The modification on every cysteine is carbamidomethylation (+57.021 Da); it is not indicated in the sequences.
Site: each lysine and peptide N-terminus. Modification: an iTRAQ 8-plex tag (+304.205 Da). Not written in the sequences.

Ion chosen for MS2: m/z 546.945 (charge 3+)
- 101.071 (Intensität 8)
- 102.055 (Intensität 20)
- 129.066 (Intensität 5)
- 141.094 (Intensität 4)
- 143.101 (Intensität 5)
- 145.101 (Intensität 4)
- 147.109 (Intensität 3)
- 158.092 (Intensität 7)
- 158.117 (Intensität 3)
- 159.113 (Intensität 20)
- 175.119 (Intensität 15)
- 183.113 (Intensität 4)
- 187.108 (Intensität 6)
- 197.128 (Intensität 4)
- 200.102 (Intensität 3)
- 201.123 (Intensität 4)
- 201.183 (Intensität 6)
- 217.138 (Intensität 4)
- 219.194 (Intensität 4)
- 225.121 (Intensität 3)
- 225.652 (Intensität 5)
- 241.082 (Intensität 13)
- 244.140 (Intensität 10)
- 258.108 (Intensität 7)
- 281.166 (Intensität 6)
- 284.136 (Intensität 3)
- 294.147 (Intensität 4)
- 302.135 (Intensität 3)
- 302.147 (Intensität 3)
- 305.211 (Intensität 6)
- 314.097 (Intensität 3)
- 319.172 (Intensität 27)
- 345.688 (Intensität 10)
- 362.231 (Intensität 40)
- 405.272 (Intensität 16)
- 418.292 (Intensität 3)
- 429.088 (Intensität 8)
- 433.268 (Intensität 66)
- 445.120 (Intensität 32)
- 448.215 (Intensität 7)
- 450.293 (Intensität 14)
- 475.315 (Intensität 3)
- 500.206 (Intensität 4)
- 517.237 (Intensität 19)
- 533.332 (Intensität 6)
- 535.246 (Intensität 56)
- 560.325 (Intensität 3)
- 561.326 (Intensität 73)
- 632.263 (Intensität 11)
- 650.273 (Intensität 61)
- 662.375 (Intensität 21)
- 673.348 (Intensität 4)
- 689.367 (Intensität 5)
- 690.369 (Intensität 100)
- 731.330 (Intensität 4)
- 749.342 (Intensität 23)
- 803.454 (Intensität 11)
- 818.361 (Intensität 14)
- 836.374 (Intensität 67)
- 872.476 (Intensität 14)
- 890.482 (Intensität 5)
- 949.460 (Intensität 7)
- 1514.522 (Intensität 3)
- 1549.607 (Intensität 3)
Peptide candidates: {"GAQEISVDSEGSR": "near certain"}
Mods: only the fixed ones
Elemental formula: C59[13C]7H111N20[15N]O27
Theoretical neutral mass: 1637.8163 Da
Matched intensity: 82%
Bonds covered: 11 of 12
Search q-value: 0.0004
Neutral mass: 1637.813 Da
Assignments: 101.071 [imm(Q)]; 102.055 [imm(E)]; 158.092 [y1-NH3]; 159.113 [internal SV-CO]; 175.119 [y1]; 183.113 [internal IS-H2O]; 187.108 [internal SV]; 200.102 [internal AQ]; 201.123 [internal IS]; 244.140 [y2-H2O]; 258.108 [internal QE]; 302.135 [internal SVD]; 302.147 [y3-NH3]; 305.211 [tag ion]; 319.172 [y3]; 362.231 [b1]; 405.272 [a2]; 433.268 [b2]; 448.215 [y4]; 517.237 [y5-H2O]; 533.332 [a3]; 535.246 [y5]; 561.326 [b3]; 632.263 [y6-H2O]; 650.273 [y6]; 662.375 [a4]; 673.348 [b4-NH3]; 690.369 [b4]; 731.330 [y7-H2O]; 749.342 [y7]; 803.454 [b5]; 818.361 [y8-H2O]; 836.374 [y8]; 872.476 [b6-H2O]; 890.482 [b6]; 949.460 [y9]

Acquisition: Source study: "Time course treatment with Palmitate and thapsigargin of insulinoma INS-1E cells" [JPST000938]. Material from Rattus rattus was analysed. Recorded for this sample: material: INS-1E insulinoma cells; strain: INS-1E. Digested with trypsin. Mass spectrometer: LTQ Orbitrap Velos. Fragmentation method: HCD.